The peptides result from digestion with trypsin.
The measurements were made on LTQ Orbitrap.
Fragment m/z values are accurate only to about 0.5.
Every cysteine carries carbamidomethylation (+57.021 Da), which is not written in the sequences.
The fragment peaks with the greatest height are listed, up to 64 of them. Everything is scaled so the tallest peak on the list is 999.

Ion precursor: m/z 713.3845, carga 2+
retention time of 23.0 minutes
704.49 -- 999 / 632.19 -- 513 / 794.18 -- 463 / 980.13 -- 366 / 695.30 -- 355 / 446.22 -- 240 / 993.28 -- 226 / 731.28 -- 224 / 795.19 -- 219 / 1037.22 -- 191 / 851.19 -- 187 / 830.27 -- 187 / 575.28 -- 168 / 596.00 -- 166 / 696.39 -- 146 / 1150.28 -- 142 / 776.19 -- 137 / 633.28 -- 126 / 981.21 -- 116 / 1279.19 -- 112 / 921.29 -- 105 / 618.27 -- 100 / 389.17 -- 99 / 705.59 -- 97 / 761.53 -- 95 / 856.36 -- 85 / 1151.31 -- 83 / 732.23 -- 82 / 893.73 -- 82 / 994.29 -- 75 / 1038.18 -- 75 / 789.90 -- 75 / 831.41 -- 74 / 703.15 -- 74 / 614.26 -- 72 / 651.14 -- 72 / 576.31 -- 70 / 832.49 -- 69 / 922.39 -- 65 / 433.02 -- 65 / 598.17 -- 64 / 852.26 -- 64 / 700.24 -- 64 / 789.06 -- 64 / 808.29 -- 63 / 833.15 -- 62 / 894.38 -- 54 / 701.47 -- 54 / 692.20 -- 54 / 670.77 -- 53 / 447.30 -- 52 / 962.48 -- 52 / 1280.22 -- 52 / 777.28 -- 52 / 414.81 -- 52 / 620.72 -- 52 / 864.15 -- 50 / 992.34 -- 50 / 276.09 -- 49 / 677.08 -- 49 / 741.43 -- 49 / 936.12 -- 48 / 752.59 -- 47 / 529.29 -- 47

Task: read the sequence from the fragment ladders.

Neutral mass 1424.754 Da (precursor m/z 713.3845, 2+).

y ions read from the C-terminal end; the starting point is water plus a proton (19.018):
y2 276.09: +257.07 = a gap consistent with A + W, or C(+57.02) + P, or E + K/Q, or R + T
y3 389.17: +113.08 = L/I
y4 446.22: +57.05 = G
y5 575.28: +129.06 = E
y6 632.19: +56.91 = G
y7 731.28: +99.09 = V
y8 830.27: +98.99 = V
y9 993.28: +163.01 = Y
Delta (MH+ - last y): 432.48 = a gap, left open

For the b series, read from the N-terminus and start from a proton (1.007):
b? 433.02: +432.01 = a gap, left open
b? 596.00: +162.98 = Y
b? 695.30: +99.30 = V
b? 794.18: +98.88 = V
b? 851.19: +57.01 = G
b? 980.13: +128.94 = E
b? 1037.22: +57.09 = G
b? 1150.28: +113.06 = L/I
b? 1279.19: +128.91 = E
Subtract the last b ion from the whole peptide (MH+, less water): 128.56 = K/Q

Result: (432.01 Da)YVVGEGLE(K/Q), incomplete where a mass is shown. Any L could be I.

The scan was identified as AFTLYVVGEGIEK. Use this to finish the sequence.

AFTL weighs 432.237, for the gap of 432.01.
Whole peptide: calculated 1424.755 Da, measured 1424.754.

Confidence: secure
Peak labels:
704.49 → p-H2O++
632.19 → y6
794.18 → b7
980.13 → b9
695.30 → b6
446.22 → y4
993.28 → y9
731.28 → y7
795.19 → b7 M+1
1037.22 → b10
851.19 → b8
830.27 → y8
575.28 → y5
596.00 → b5
696.39 → b6 M+1
1150.28 → b11
776.19 → b7-H2O
633.28 → y6 M+1
981.21 → b9 M+1
1279.19 → b12
389.17 → y3
1151.31 → b11 M+1
732.23 → y7 M+1
994.29 → y9 M+1
1038.18 → b10 M+1
831.41 → y8 M+1
576.31 → y5 M+1
433.02 → b4
852.26 → b8 M+1
833.15 → b8-H2O
447.30 → y4 M+1
1280.22 → b12 M+1
777.28 → b7-H2O M+1
276.09 → y2
677.08 → b6-H2O